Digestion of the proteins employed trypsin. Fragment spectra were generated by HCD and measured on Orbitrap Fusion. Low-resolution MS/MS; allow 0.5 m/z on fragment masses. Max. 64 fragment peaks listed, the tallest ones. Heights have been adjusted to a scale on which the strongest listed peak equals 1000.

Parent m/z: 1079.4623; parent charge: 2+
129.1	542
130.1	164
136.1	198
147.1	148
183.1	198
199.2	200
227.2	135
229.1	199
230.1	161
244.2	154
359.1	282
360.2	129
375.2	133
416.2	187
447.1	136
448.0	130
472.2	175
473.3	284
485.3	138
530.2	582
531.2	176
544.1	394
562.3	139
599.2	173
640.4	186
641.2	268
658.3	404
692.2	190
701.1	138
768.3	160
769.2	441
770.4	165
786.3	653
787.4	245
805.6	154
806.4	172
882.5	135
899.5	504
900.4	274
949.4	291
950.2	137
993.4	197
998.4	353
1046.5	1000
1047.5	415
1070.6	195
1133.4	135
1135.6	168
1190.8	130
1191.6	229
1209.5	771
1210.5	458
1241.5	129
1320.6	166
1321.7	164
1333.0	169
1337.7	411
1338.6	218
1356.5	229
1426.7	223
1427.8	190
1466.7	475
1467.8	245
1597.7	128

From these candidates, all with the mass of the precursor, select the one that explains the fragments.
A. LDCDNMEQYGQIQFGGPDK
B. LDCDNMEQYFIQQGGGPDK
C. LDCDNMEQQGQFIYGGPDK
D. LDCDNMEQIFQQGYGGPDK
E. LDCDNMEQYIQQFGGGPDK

Candidate B: LDCDNMEQYFIQQGGGPDK. b and y ions matched: 13 for A, 17 for B, 12 for C, 12 for D and 15 for E.

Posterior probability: 99%
Peaks accounted for:
ion	m/z
y10	1046.5
y11	1209.5
y8	786.3
y6	530.2
y1-18	129.1
y9	899.5
y13	1466.7
y11 13C	1210.5
y10 13C	1047.5
y12	1337.7
y7	658.3
b5-17	544.1
b8	949.4
y5	473.3
y3	359.1
y9 13C	900.4
y7-17	641.2
y13 13C	1467.8
y8 13C	787.4
y11-18	1191.6
y12 13C	1338.6
b2	229.1
immonium Y	136.1
precursor-18^2+	1070.6
b6	692.2
y4	416.2
y7-18	640.4
y6 13C	531.2
y12-17	1320.6
y12-17 13C	1321.7
y8-18	768.3
y2-18	244.2
y1	147.1
b8 13C	950.2
b4	447.1
b10-18	1241.5
y14	1597.7